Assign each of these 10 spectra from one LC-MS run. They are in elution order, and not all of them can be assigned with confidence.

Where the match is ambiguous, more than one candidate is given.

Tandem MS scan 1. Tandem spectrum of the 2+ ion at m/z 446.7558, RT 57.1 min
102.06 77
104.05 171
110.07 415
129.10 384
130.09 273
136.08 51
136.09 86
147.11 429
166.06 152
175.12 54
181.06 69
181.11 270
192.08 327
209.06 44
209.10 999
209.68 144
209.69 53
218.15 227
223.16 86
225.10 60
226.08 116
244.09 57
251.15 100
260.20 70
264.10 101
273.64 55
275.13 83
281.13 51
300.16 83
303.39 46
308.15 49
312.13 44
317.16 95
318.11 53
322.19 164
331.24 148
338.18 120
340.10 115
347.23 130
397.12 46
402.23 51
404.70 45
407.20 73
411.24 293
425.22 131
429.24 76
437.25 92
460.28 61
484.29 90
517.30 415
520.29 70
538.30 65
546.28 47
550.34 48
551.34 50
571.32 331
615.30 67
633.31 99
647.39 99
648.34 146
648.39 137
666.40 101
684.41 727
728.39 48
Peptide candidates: none found

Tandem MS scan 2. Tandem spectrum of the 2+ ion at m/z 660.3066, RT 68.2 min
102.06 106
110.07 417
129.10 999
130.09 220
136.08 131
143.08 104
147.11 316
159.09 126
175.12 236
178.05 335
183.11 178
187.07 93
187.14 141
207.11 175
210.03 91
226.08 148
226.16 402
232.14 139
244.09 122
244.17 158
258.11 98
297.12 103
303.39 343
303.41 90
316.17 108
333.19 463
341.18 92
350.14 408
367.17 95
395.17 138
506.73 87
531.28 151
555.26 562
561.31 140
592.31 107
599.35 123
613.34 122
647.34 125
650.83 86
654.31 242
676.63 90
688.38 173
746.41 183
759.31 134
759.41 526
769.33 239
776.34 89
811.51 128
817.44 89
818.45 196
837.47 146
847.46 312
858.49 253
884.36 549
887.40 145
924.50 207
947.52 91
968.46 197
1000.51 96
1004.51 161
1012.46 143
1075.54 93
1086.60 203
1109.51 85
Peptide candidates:
  [-17.0265]-QVPKDDC[+57.0215]YVGR - strong
Modified residues: cyclisation to pyroglutamate on the N-terminus and carbamidomethylation on C7; Matched intensity: 21%; From protein: Large ribosomal subunit protein uL1m (mRpL1, Q9VHT5); Protein's organism: Drosophila melanogaster
Fragment ions: 136.08: Imm-Y | 175.12: y1 | 183.11: a2 | 232.14: y2 | 341.18: int PKD | 506.73: y8^2+ | 555.26: y9^2+ | 654.31: y5 | 769.33: y6 | 884.36: y7 | 1012.46: y8 | 1109.51: y9

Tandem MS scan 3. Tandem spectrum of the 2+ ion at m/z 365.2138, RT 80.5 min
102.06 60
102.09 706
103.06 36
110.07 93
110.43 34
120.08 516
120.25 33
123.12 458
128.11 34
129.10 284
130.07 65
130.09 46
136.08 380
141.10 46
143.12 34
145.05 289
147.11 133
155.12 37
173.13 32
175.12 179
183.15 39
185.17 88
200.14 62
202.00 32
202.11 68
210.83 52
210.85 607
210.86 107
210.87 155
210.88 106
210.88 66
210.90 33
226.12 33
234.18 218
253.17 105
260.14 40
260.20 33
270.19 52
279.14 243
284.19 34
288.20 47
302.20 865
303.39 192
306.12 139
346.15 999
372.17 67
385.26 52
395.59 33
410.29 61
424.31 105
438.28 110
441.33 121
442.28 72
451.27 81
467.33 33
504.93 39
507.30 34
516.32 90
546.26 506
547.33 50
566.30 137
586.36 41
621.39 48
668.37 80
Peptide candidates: none found

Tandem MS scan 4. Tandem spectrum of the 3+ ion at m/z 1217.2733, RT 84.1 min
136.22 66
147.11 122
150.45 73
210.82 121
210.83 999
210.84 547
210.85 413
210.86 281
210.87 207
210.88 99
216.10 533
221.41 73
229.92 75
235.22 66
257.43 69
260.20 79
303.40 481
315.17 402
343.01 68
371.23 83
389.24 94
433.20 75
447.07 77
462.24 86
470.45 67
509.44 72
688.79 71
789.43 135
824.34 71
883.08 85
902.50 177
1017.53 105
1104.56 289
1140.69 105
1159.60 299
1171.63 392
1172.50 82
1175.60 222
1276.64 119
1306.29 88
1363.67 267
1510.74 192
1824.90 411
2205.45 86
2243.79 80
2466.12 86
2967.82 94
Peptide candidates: no reliable match

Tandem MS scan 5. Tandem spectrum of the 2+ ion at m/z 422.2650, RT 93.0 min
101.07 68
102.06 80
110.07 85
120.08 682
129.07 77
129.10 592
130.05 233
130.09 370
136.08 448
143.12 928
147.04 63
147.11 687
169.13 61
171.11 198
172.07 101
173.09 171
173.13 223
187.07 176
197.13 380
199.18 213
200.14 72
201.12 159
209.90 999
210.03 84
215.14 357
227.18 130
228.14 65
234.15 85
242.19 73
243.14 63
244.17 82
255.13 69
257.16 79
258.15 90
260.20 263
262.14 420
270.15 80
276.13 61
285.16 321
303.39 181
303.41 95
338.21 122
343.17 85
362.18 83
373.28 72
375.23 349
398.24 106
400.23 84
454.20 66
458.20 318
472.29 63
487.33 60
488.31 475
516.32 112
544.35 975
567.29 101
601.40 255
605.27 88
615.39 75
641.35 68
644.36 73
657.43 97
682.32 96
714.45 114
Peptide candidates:
  EIILLDK - strong
Modified residues: none; Matched intensity: 28%; From protein: Leucine-rich PPR motif-containing protein, mitochondrial (bsf, Q9VJ86); Protein's organism: Drosophila melanogaster
Fragment ions: 102.06: a1 | 129.10: y1-H2O | 130.09: y1-NH3 | 147.11: y1 | 215.14: a2 | 243.14: b2 | 262.14: y2 | 338.21: b3-H2O | 375.23: y3 | 488.31: y4 | 601.40: y5

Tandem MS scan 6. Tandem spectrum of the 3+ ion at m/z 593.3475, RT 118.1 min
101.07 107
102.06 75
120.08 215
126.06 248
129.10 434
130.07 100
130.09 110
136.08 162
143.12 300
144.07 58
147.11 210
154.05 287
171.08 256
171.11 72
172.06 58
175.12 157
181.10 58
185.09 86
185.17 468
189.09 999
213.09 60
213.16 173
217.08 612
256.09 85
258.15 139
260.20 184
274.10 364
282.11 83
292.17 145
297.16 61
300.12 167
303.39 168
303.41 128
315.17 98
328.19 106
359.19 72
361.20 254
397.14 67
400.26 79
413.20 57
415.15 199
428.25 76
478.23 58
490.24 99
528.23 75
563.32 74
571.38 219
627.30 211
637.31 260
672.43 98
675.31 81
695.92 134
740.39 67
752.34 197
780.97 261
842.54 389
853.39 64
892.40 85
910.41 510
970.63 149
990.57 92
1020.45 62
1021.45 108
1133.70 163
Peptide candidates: unassigned
Several fragments fit a peptide of similar m/z: LVDPSDLQGTDFEWR/3 at m/z 593.29, with 175.12: y1 | 213.16: b2 | 328.19: b3 | 361.20: y2 | 490.24: y3 | 627.30: b6 | 637.31: y4 | 740.39: b7 | 752.34: y5 | 853.39: y6 | 910.41: y7

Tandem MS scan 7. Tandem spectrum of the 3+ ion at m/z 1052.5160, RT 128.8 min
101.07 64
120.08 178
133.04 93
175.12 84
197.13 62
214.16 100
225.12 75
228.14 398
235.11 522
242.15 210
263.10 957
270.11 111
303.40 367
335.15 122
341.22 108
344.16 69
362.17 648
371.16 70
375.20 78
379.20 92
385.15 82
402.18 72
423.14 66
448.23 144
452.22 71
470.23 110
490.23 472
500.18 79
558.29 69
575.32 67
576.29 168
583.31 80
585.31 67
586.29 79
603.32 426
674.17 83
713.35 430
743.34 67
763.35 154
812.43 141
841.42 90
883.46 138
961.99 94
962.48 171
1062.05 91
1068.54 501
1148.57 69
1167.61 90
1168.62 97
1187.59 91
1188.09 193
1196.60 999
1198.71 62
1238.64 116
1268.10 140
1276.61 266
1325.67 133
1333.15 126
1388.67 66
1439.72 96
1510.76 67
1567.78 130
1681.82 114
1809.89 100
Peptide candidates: unidentified

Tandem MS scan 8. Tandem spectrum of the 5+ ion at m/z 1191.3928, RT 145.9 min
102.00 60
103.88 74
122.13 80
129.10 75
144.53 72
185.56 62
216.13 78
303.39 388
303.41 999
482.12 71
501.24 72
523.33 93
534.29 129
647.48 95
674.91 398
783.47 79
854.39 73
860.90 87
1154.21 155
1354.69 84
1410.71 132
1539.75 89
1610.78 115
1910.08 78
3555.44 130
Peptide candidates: unassigned

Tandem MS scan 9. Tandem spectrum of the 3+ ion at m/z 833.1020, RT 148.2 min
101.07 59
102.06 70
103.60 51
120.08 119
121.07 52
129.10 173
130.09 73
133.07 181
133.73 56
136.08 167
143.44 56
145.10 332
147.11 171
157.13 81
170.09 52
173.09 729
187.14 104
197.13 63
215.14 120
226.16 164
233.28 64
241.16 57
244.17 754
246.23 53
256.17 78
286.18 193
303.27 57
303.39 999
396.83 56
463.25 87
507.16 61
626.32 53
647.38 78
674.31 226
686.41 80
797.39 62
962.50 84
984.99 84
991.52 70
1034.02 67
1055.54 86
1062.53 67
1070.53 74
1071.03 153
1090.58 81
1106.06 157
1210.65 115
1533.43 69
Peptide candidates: no reliable match

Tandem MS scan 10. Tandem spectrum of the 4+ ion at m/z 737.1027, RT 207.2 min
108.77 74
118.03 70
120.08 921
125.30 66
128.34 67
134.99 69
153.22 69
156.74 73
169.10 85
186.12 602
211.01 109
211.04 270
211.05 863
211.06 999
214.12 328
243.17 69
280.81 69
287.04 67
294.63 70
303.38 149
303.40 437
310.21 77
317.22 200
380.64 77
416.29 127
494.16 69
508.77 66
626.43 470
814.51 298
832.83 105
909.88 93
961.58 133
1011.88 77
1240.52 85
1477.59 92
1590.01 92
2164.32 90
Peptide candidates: no peptide assigned

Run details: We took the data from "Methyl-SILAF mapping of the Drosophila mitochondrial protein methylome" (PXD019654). The sample comes from Drosophila melanogaster. Enzyme: trypsin. Frag. method: HCD.